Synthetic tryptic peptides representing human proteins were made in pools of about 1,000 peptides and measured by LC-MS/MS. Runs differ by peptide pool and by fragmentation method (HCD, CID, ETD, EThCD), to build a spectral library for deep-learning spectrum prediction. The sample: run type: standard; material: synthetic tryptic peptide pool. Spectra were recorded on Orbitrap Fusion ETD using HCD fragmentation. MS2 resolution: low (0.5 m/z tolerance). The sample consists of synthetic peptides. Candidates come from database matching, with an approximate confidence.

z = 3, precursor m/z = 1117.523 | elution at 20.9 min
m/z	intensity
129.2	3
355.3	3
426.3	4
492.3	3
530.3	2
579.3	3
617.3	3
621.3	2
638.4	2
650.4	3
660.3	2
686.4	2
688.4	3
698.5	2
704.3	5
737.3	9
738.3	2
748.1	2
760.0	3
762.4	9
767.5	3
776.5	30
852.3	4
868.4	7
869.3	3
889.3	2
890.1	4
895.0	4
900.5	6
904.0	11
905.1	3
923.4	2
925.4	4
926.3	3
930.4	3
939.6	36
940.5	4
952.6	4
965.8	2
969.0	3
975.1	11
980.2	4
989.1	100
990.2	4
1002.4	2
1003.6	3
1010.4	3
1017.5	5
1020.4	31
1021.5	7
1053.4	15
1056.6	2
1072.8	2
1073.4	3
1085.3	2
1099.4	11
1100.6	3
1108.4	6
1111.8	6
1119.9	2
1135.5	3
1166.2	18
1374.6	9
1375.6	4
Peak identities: y5 at 492.3; y6 at 579.3; y7 at 650.4; y8 at 737.3; y9 at 852.3; y10 at 923.4; y11 at 1020.4; y12 at 1135.5; y15 at 1374.6; y20 2+ at 900.5; y21 2+ at 969.0; y22 2+ at 1017.5; b6 at 530.3; b7 at 617.3; b8 at 704.3; b12 at 1056.6; b17 2+ at 776.5; b19 2+ at 868.4; b20 2+ at 904.0; b21 2+ at 939.6; b22 2+ at 989.1; b25 2+ at 1108.4; b26 2+ at 1166.2; y11-H2O at 1002.4; b4-NH3 at 355.3; b25-H2O 2+ at 1099.4; y8 isotope at 738.3; y11 isotope at 1021.5; y15 isotope at 1375.6
Top candidate: RAGSSASSPPSASSSPHPSAAVPAADPADSASGSSNK [high, 99%]
Modified residues: none
Calculated mass: 3349.5407 Da
Cleavages seen: 19 of 36
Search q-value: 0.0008
Precursor neutral mass: 3349.547 Da
Residues whose order the peaks leave open: R1-A6, P9-A12, P18-S19, P23-A25, G33-K37